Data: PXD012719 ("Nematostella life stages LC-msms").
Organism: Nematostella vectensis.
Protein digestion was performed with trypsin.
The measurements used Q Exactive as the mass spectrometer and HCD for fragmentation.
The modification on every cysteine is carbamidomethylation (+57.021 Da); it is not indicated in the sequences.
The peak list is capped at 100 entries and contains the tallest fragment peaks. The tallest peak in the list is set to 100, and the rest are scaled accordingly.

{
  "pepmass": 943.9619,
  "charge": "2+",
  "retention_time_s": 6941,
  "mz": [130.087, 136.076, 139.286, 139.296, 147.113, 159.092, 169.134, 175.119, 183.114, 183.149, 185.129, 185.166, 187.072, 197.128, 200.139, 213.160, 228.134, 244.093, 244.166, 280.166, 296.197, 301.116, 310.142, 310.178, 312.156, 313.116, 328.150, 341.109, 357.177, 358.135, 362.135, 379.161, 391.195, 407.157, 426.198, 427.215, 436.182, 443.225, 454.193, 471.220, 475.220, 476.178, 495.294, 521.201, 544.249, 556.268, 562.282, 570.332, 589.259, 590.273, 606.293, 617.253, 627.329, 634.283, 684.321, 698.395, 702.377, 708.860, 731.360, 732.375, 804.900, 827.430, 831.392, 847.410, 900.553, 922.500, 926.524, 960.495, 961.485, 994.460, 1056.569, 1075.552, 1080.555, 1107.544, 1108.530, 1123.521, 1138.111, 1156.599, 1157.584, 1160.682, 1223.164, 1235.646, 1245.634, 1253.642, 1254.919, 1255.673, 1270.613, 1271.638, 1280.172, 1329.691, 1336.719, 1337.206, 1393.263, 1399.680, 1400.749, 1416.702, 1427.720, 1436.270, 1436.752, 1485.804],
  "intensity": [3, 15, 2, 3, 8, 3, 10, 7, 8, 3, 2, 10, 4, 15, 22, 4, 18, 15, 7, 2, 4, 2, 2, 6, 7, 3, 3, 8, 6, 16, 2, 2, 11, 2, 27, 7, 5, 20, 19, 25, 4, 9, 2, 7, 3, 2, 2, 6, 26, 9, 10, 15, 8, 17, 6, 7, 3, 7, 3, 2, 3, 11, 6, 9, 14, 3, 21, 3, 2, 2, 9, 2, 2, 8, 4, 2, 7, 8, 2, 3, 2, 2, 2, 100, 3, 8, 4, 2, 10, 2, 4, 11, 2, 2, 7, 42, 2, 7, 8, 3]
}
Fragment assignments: y1 +K (147.113) | y2 +Y (310.178) | y4 +FL (570.332) | y5 +Q (698.395) | y6 +E (827.430) | y9 +TEV (1156.599) | y10 +P (1253.642) | y10 2+ (627.329) | y11 +Y (1416.702) | y11 2+ (708.860) | b3 +GGE (244.093) | b4 +N (358.135) | b5 +I (471.220) | b6 +Y (634.283) | y1-NH3 (130.087) | y10-H2O (1235.646) | y11-NH3 (1399.680) | b4-NH3 (341.109) | b5-NH3 (454.193) | b6-NH3 (617.253) | a5 (443.225) | a6 (606.293) | int(GE) (187.072) | int(NI-CO) (200.139) | int(NI) (228.134) | int(GEN) (301.116) | int(PTE-H2O) (310.142) | int(PTE) (328.150) | int(ENI) (357.177) | int(NIY) (391.195) | int(PTEVEQ) (684.321) | immonium Y (136.076)
Candidate: GGENIYPTEVEQFLYK
Certainty: 99%
Runners-up: nothing close
Chemical formula: C87H127N19O28 | Calculated monoisotopic mass: 1885.9098 Da | Precursor mass error: -0.3 ppm | Explained intensity: 53% | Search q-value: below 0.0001 | Protein: Medium-chain acyl-CoA ligase ACSF2, mitochondrial (NEMVEDRAFT_v1g237955, A7RFX5) | Organism: Nematostella vectensis | Observed mass: 1885.909 Da